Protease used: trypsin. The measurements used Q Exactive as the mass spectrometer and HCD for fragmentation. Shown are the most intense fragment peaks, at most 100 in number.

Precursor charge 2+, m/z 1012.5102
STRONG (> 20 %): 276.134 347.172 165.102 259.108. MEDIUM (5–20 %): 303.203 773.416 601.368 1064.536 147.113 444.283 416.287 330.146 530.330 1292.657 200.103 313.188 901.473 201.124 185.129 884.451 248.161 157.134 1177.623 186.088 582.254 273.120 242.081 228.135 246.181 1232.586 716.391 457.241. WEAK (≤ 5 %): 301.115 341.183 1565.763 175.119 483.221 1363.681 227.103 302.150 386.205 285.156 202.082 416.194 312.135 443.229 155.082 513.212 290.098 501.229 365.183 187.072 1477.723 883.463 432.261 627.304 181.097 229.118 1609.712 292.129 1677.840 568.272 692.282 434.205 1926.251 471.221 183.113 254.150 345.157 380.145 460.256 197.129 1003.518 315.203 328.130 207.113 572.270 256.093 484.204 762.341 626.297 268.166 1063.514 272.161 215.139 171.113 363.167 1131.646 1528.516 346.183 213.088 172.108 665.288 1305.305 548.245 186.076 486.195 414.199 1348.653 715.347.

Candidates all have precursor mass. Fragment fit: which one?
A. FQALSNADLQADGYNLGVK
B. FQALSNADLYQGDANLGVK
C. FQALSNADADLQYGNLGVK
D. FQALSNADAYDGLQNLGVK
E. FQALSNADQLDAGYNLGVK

B (FQALSNADLYQGDANLGVK). Matching the b and y ions to the spectrum gives 14 for A, 18 for B, 13 for C, 13 for D and 13 for E.

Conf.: 0.99
Peak annotations:
mz,ion
147.113,y1
246.181,y2
303.203,y3
416.287,y4
530.330,y5
601.368,y6
716.391,y7
773.416,y8
901.473,y9
1064.536,y10
1177.623,y11
1292.657,y12
1363.681,y13
1477.723,y14
1677.840,y16
276.134,b2
347.172,b3
460.256,b4
883.463,y9-H2O
884.451,y9-NH3
259.108,b2-NH3
330.146,b3-NH3
443.229,b4-NH3
715.347,b7-NH3
432.261,a4
157.134,internal AL-CO
171.113,internal LG
172.108,internal QA-CO
183.113,internal LS-H2O
185.129,internal AL
186.088,internal NA
187.072,internal AD
200.103,internal QA
201.124,internal LS
202.082,internal SN
228.135,internal NL
229.118,internal DL
254.150,internal ALS-H2O
272.161,internal ALS
273.120,internal SNA
285.156,internal NLG
292.129,internal YQ
301.115,internal NAD
313.188,internal QAL
386.205,internal ALSN
414.199,internal NADL